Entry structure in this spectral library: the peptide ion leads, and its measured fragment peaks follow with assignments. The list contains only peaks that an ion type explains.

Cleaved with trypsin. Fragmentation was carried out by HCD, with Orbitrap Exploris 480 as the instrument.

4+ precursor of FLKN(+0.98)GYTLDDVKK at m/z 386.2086
120.080 100 imm(F)
129.101 62 y(1)-18
130.086 6 y(1)-17
136.075 39 imm(Y)
147.112 10 y(1)
187.143 25 internal TL-28
187.641 14 y(3)^2+
215.139 5 internal TL
228.169 3 internal VK
231.060 2 internal DD
233.164 15 a(2)
242.185 3 internal LK
252.643 3 b(4)^2+
257.196 2 y(2)-18
261.159 2 b(2)
275.206 14 y(2)
301.149 3 internal KN(+0.98)G
302.666 3 y(5)^2+
344.145 3 internal LDD
359.208 5 y(6)^2+
374.274 9 y(3)
409.735 4 y(7)^2+
464.210 4 internal KN(+0.98)GY
489.299 7 y(4)
561.295 6 b(5)
604.327 33 y(5)
717.410 10 y(6)
818.455 6 y(7)
Estimated probability: 95%

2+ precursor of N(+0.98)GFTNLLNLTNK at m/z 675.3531
120.080 100 imm(F)
129.101 17 y(1)-18
147.112 9 y(1)
173.055 6 b(2)
200.138 5 internal NL-28
216.097 10 internal TN
221.128 5 internal FT-28
228.132 11 internal NL
244.128 5 y(2)-17
249.122 5 internal FT
261.154 22 y(2)
292.127 8 a(3)
320.121 8 b(3)
329.180 8 internal TNL
341.216 8 internal NLL
362.201 25 y(3)
403.159 10 b(4)-18
421.170 7 b(4)
475.284 12 y(4)
518.185 10 b(5)-17
572.303 5 y(5)-17
589.327 30 y(5)
631.269 6 b(6)-17
648.292 6 b(6)
702.410 40 y(6)
815.494 18 y(7)
929.538 25 y(8)
1030.584 23 y(9)
Estimated probability: 98%